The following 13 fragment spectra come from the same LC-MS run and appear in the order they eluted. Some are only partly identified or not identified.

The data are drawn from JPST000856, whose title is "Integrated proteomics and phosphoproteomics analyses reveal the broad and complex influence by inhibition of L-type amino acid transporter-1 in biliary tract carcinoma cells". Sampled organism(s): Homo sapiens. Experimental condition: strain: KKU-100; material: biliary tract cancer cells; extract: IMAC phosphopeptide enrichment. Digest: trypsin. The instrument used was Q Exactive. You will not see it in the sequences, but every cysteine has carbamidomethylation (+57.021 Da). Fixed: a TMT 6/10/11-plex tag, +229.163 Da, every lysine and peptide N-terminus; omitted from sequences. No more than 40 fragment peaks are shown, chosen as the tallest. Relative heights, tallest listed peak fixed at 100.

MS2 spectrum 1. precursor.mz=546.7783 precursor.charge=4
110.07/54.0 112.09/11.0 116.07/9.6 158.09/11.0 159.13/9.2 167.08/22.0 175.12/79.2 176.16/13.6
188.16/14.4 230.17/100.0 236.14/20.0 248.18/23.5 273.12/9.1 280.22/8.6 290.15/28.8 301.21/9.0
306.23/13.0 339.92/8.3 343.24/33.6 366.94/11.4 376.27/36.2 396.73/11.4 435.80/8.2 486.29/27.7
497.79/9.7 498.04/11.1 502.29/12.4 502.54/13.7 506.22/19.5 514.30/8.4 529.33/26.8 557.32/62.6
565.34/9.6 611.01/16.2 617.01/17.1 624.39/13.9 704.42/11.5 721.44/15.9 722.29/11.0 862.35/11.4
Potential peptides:
1. KKT[Phospho]VS[Phospho]ASESEDR, fairly confident
2. KKT[Phospho]VSAS[Phospho]ESEDR, doubtful
Positional isomers that this scan does not fully resolve.
Monoisotopic mass: 2183.0845 Da; Mass error: -0.2 ppm; Share of listed intensity explained: 33%; Cleavages seen: 4 of 11; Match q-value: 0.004; Protein match: Cell cycle progression protein 1 (CCPG1, Q9ULG6)
What each peak is, assuming the first:
ion	m/z
R-NH3 immonium	112.09
y1-NH3	158.09
y1	175.12
cleaved tag	230.17
y2-NH3	273.12
y2	290.15
y4	506.22
y6	722.29
y8-H3PO4	862.35

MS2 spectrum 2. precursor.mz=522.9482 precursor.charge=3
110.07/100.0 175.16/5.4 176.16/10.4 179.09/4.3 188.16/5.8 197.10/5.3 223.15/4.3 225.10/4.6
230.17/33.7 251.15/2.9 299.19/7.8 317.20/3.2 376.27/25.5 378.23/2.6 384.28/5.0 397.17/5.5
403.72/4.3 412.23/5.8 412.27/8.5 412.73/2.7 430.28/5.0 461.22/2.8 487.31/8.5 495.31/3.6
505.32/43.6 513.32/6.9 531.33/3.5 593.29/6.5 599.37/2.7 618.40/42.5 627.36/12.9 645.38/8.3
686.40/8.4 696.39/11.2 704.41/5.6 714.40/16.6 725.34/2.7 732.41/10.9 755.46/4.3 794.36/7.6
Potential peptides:
1. S[Phospho]LTNSHLEK, tentative
2. SLT[Phospho]NSHLEK, doubtful
3. SLTNS[Phospho]HLEK, doubtful
Positional isomers that this scan does not fully resolve.
Protein match: Sodium-coupled neutral amino acid symporter 1 (SLC38A1, Q9H2H9)
What each peak is, assuming the first:
ion	m/z
H immonium	110.07
int. SH-CO	197.10
int. HL-CO	223.15
int. SH	225.10
cleaved tag	230.17
int. HL	251.15
y1	376.27
y4^2+	378.23
b1	397.17
b2-H3PO4	412.27
y2-H2O	487.31
y2	505.32
b3-H3PO4	513.32
b3-H2O	593.29
y3	618.40
b4-H3PO4	627.36
b5-H3PO4	714.40
b4	725.34
y4	755.46
b5-H2O	794.36

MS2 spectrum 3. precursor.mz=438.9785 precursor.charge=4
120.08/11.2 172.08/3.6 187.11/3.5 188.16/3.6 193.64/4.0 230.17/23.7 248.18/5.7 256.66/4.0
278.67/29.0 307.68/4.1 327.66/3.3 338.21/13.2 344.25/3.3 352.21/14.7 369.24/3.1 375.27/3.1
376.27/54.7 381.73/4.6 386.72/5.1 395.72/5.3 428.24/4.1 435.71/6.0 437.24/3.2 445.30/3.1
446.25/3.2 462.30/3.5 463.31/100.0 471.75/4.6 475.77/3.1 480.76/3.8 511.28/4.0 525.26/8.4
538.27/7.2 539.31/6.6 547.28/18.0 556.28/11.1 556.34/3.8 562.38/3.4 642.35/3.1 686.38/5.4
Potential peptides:
1. RTS[Phospho]FSTSDVSK, leaning
2. RT[Phospho]SFSTSDVSK, doubtful
Positional isomers that this scan does not fully resolve.
Protein match: Unconventional myosin-IXb (MYO9B, Q13459)
What each peak is, assuming the first:
ion	m/z
F immonium	120.08
int. VS	187.11
b1^2+	193.64
cleaved tag	230.17
b3-H3PO4^2+	278.67
b3^2+	327.66
b4-H3PO4^2+	352.21
y1	376.27
b5-H3PO4^2+	395.72
b5-H2O^2+	435.71
y2-H2O	445.30
b6-H3PO4^2+	446.25
y2	463.31
b8-H3PO4^2+	547.28
b3-H3PO4	556.34
y3	562.38

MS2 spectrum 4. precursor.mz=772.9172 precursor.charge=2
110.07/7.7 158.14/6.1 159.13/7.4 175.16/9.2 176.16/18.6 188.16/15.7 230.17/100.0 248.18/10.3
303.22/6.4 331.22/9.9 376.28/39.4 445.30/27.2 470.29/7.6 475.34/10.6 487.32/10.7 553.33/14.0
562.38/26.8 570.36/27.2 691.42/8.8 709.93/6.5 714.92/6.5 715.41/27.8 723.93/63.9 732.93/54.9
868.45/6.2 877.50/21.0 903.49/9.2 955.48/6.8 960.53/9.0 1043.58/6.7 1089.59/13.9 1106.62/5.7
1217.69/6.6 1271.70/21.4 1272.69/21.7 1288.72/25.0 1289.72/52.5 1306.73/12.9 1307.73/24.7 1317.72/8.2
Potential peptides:
1. TRT[Phospho]WESVK, confident
Monoisotopic mass: 1543.8165 Da; Mass error: +2.1 ppm; Share of listed intensity explained: 44%; Cleavages seen: 7 of 7; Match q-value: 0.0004; Protein match: ADP-sugar pyrophosphatase (NUDT5, Q9UKK9)
What each peak is:
ion	m/z
cleaved tag	230.17
a1	303.22
b1	331.22
y1	376.28
b2-NH3	470.29
y2	475.34
b2	487.32
y3	562.38
b3-H3PO4	570.36
y4	691.42
prec-H3PO4^2+	723.93
y5	877.50
y6-H3PO4	960.53

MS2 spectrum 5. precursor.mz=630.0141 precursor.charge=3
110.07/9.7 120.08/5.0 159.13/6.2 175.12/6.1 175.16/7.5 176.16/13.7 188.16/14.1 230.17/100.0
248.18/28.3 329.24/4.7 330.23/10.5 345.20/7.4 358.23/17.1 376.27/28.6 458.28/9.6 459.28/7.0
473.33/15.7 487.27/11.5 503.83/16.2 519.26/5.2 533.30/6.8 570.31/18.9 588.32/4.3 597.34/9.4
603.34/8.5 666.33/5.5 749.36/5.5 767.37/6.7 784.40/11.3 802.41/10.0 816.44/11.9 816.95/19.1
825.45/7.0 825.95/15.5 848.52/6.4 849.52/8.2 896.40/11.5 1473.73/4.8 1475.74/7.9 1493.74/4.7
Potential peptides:
1. QET[Phospho]VDCLKK, confident
Monoisotopic mass: 1887.0145 Da; Mass error: +3.1 ppm; Share of listed intensity explained: 45%; Cleavages seen: 4 of 8; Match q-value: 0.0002
What each peak is:
ion	m/z
cleaved tag	230.17
a1	330.23
b1	358.23
y1	376.27
a2	459.28
b2	487.27
y4^2+	503.83
b3-H3PO4	570.31
prec-H3PO4^3+	597.34
b5-H3PO4	784.40

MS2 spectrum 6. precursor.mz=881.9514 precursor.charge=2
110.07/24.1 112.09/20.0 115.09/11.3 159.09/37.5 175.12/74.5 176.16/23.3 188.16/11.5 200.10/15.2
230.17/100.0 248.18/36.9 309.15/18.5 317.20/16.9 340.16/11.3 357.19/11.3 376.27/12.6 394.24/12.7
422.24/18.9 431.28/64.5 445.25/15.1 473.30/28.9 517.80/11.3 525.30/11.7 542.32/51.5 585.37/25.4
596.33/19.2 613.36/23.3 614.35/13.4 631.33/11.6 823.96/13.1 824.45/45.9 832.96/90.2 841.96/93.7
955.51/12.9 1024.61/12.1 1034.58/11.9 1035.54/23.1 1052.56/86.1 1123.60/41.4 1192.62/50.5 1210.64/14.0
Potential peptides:
1. SRS[Phospho]APPNLWAAQR, confident
Monoisotopic mass: 1761.8879 Da; Mass error: +0.2 ppm; Share of listed intensity explained: 62%; Cleavages seen: 8 of 12; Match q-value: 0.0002; Protein match: Bcl2-associated agonist of cell death (BAD, Q92934)
What each peak is:
ion	m/z
R-NH3 immonium	112.09
W immonium	159.09
y1	175.12
int. AQ	200.10
cleaved tag	230.17
int. PPN	309.15
b1	317.20
y3-NH3	357.19
int. PPNL	422.24
y4	445.25
b2	473.30
b8-H3PO4^2+	517.80
b3-H3PO4	542.32
b4-H3PO4	613.36
y5	631.33
prec-H3PO4^2+	832.96
y8	955.51
y9-NH3	1035.54
y9	1052.56
y10	1123.60
y11-H3PO4	1192.62

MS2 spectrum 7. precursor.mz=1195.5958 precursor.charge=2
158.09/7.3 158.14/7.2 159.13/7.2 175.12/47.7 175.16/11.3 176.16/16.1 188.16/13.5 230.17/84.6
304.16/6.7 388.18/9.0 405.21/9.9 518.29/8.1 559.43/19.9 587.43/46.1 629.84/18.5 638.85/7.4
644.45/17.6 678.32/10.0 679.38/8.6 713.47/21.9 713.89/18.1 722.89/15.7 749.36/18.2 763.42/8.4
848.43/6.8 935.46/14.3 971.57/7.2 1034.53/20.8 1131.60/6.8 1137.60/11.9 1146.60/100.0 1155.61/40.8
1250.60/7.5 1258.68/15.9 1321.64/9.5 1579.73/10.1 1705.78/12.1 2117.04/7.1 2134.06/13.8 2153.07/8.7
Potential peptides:
1. KGS[Phospho]SGNASEVSVACLTER, fairly confident
Monoisotopic mass: 2389.1714 Da; Mass error: +2.3 ppm; Share of listed intensity explained: 76%; Cleavages seen: 14 of 17; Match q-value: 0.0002; Protein match: Cytospin-A (SPECC1L, Q69YQ0)
What each peak is:
ion	m/z
y1-NH3	158.09
y1	175.12
cleaved tag	230.17
y2	304.16
y3-NH3	388.18
y3	405.21
y4	518.29
a1	559.43
b1	587.43
b9-H3PO4^2+	629.84
b2	644.45
y5	678.32
b10-H3PO4^2+	679.38
b3-H3PO4	713.47
b11-H3PO4^2+	722.89
y6	749.36
y7	848.43
y8	935.46
b6-H3PO4	971.57
y9	1034.53
prec-H3PO4^2+	1146.60
y11	1250.60
b9-H3PO4	1258.68
y12	1321.64
y15	1579.73
y17-H3PO4	1705.78

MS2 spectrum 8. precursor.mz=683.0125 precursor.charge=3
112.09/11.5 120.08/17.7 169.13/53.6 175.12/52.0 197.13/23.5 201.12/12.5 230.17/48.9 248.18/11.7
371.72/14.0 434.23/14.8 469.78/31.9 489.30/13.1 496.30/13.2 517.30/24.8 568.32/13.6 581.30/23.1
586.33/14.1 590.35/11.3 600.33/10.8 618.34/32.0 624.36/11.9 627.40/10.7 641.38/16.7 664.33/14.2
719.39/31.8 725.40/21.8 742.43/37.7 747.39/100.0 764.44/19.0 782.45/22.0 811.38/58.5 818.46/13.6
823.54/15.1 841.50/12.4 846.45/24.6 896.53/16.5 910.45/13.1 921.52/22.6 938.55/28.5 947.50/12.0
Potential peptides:
1. M[Oxidation]GFTEVTPVT[Phospho]GASLRR, tentative
2. M[Oxidation]GFTEVTPVTGAS[Phospho]LRR, tentative
Positional isomers that this scan does not fully resolve.
Protein match: Double-stranded RNA-specific adenosine deaminase (ADAR, P55265)
What each peak is, assuming the first:
ion	m/z
R-NH3 immonium	112.09
F immonium	120.08
y1	175.12
cleaved tag	230.17
y7-H3PO4^2+	371.72
b2	434.23
y9-H3PO4^2+	469.78
b3-CH4SO	517.30
b3	581.30
b4-CH4SO	618.34
y6-H2O	641.38
b4-H2O	664.33
y7-H3PO4	742.43
b5-CH4SO	747.39
b5	811.38
y8-H3PO4	841.50
b6-CH4SO	846.45
b6	910.45
y9-H3PO4	938.55
b7-CH4SO	947.50

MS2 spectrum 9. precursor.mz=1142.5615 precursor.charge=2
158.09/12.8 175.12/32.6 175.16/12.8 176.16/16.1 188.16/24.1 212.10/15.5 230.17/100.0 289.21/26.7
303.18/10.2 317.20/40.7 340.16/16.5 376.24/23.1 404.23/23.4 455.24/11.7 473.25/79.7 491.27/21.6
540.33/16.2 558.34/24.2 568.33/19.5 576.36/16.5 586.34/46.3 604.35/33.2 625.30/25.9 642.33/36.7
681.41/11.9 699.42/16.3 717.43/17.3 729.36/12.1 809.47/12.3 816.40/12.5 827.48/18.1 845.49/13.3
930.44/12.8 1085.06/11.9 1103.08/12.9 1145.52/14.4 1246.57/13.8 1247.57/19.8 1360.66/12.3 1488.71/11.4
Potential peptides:
1. SSSLIQLT[Phospho]SQNSSPNQQR, fairly confident
Monoisotopic mass: 2283.1059 Da; Mass error: +1.1 ppm; Share of listed intensity explained: 75%; Cleavages seen: 13 of 17; Protein match: Cleavage and polyadenylation specificity factor subunit 4 (CPSF4, O95639)
What each peak is:
ion	m/z
y1-NH3	158.09
y1	175.12
int. PN	212.10
cleaved tag	230.17
a1	289.21
y2	303.18
b1	317.20
int. PNQ	340.16
a2	376.24
b2	404.23
b3-H2O	473.25
b3	491.27
a4	576.36
b4-H2O	586.34
b4	604.35
y5-NH3	625.30
y5	642.33
b5-H2O	699.42
b5	717.43
y6	729.36
y7	816.40
b6-H2O	827.48
b6	845.49
y8	930.44
y10	1145.52

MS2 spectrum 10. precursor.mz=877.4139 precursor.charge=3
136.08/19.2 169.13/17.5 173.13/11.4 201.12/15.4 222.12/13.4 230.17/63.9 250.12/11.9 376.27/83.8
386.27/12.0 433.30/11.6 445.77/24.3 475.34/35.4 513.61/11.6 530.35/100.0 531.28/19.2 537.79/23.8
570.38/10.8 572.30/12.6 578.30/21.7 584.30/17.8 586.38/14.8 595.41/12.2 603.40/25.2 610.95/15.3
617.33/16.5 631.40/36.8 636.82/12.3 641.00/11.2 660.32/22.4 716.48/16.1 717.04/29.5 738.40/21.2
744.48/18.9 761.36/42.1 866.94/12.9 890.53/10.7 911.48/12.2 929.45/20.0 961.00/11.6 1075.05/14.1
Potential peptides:
1. RIIYDS[Phospho]DSESEET[Phospho]LQVK, doubtful
2. RIIYDS[Phospho]DSES[Phospho]EETLQVK, doubtful
3. RIIYDS[Phospho]DS[Phospho]ESEETLQVK, doubtful
Positional isomers that this scan does not fully resolve.
Protein match: Replication factor C subunit 1 (RFC1, P35251)
What each peak is, assuming the first:
ion	m/z
Y immonium	136.08
cleaved tag	230.17
y1	376.27
b1	386.27
b5^2+	445.77
y2	475.34
b7-H3PO4^2+	537.79
y7^2+	578.30
y3-NH3	586.38
b3-NH3	595.41
y3	603.40
y4	716.48
b5	890.53

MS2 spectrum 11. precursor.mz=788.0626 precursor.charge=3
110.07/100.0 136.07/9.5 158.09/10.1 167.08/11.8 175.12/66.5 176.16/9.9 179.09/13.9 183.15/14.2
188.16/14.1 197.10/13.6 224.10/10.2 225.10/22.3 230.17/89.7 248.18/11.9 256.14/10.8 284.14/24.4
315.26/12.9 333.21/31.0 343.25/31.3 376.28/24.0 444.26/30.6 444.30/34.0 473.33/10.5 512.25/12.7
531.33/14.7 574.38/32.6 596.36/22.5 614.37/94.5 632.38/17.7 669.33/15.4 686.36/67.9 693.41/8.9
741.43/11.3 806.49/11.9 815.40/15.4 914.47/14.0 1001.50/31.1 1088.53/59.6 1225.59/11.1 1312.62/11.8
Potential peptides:
1. LTST[Phospho]PLQSHSSVEPWLDR, leaning
2. LTSTPLQS[Phospho]HSSVEPWLDR, doubtful
Positional isomers that this scan does not fully resolve.
Protein match: Disco-interacting protein 2 homolog A (DIP2A, Q14689)
What each peak is, assuming the first:
ion	m/z
H immonium	110.07
y1-NH3	158.09
y1	175.12
int. SH-CO	197.10
int. SH	225.10
cleaved tag	230.17
int. PW-CO	256.14
int. PW	284.14
a1	315.26
b1	343.25
b2	444.30
int. VEPW	512.25
b3	531.33
b4-H3PO4	614.37
y5-NH3	669.33
y5	686.36
y6	815.40
y7	914.47
y8	1001.50
y9	1088.53
y10	1225.59
y11	1312.62

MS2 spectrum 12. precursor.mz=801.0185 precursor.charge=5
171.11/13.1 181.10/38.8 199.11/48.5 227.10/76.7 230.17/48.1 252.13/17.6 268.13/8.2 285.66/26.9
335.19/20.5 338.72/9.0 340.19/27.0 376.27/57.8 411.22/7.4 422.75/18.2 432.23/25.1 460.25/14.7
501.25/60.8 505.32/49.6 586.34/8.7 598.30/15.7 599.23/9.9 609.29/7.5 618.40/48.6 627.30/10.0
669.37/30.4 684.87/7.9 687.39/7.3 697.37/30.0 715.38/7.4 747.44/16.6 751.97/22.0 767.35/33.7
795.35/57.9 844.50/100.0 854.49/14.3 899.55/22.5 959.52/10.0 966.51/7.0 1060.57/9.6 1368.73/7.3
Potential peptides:
1. SDS[Phospho]PVPTAPTSGGPKPSTASAVPELATDPELEK, fairly confident
Monoisotopic mass: 4000.0538 Da; Mass error: +0.6 ppm; Share of listed intensity explained: 78%; Cleavages seen: 10 of 32; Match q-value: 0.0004; Protein match: N(6)-adenosine-methyltransferase catalytic subunit METTL3 (METTL3, Q86U44)
What each peak is:
ion	m/z
int. AV	171.11
int. PT-H2O	181.10
int. PT	199.11
int. PE	227.10
cleaved tag	230.17
int. PEL	340.19
y1	376.27
int. PELA	411.22
y5^2+	422.75
b2	432.23
b3-H3PO4	501.25
y2	505.32
b4-H3PO4	598.30
b3	599.23
y3	618.40
int. PELATD	627.30
b5-H3PO4	697.37
y4	747.44
a5	767.35
b5	795.35
y5	844.50
y6	959.52
b8-H3PO4	966.51
y7	1060.57

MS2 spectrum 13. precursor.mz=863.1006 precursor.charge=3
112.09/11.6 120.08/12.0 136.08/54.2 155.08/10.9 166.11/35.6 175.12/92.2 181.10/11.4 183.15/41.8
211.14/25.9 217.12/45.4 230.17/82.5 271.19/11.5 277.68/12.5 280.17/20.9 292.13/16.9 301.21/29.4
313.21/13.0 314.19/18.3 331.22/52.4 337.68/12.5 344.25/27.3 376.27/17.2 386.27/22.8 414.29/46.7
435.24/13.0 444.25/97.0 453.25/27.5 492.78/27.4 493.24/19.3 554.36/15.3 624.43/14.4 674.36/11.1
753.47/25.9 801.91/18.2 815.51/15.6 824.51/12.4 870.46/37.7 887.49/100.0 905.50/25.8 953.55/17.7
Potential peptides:
1. RVS[Phospho]FADPIYQAGLADDIDRR, fairly confident
Monoisotopic mass: 2586.2795 Da; Mass error: +0.2 ppm; Share of listed intensity explained: 68%; Cleavages seen: 6 of 19; Protein match: Telomere-associated protein RIF1 (RIF1, Q5UIP0)
What each peak is:
ion	m/z
R-NH3 immonium	112.09
F immonium	120.08
Y immonium	136.08
y2^2+	166.11
y1	175.12
int. PI-CO	183.15
int. PI	211.14
cleaved tag	230.17
b3-H3PO4^2+	277.68
y4^2+	280.17
int. YQ	292.13
y2-H2O	313.21
y2-NH3	314.19
y2	331.22
y5^2+	337.68
b1	386.27
b6-H3PO4^2+	444.25
b7-H3PO4^2+	492.78
b6^2+	493.24
b3-H3PO4	554.36
y5	674.36
y14^2+	801.91
b6-H3PO4	887.49